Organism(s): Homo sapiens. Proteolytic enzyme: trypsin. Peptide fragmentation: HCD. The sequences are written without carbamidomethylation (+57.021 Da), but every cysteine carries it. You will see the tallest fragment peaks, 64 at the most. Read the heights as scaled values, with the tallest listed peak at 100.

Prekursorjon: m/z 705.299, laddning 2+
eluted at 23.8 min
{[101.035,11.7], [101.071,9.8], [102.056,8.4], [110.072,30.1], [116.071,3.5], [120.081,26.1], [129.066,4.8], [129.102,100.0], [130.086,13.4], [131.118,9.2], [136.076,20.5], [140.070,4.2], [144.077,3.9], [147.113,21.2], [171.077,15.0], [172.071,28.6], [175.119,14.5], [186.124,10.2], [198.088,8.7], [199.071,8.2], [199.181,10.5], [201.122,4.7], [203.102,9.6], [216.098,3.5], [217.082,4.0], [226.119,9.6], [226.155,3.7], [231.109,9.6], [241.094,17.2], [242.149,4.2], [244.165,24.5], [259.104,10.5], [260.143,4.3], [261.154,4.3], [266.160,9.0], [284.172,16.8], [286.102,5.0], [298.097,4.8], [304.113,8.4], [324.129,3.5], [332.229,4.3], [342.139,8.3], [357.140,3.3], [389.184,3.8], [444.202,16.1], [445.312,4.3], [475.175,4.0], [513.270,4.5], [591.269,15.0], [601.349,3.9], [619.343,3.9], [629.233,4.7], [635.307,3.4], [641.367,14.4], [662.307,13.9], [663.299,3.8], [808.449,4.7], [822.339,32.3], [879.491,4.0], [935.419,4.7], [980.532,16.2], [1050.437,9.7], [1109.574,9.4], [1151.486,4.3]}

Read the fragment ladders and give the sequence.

The 2+ precursor ion, m/z 705.299, has neutral mass 1408.583 Da.

From the C-terminus, the y series, with water plus one proton (19.018) as its origin:
y1 147.113: +128.095 = K
y2 284.172: +137.059 = H
y3 444.202: +160.030 = C(+57.02)
y4 591.269: +147.067 = F
y5 662.307: +71.038 = A
y6 822.339: +160.032 = C(+57.02)
y7 935.419: +113.080 = L/I
y8 1050.437: +115.018 = D
y9 1151.486: +101.049 = T
Step from the final y ion to the whole peptide (MH+): 258.10 = possibly E + E

b series, N-terminal end first, starting from the mass of a proton (1.007):
b1 101.035: +100.028 = G with the terminal +43.01
b2 172.071: +71.036 = A
b3 259.104: +87.033 = S
b5 475.175: +216.071 = tentatively D + T, or E + S, order unknown

We match the spectrum to (carb)-GASTDICAFCHK, calculated mass 1408.586 Da. The ladders do not distinguish L from I.

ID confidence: very high
Ion assignments:
101.035 b1
110.072 imm(H)
120.081 imm(F)
129.102 y1-H2O
130.086 y1-NH3
144.077 a2
147.113 y1
172.071 b2
199.071 int TD-H2O
217.082 int TD
231.109 a3
241.094 b3-H2O
259.104 b3
266.160 y2-H2O
284.172 y2
286.102 int STD-H2O
298.097 int CH
304.113 int STD
342.139 b4-H2O
444.202 y3
475.175 b5
591.269 y4
662.307 y5
822.339 y6
935.419 y7
1050.437 y8
1151.486 y9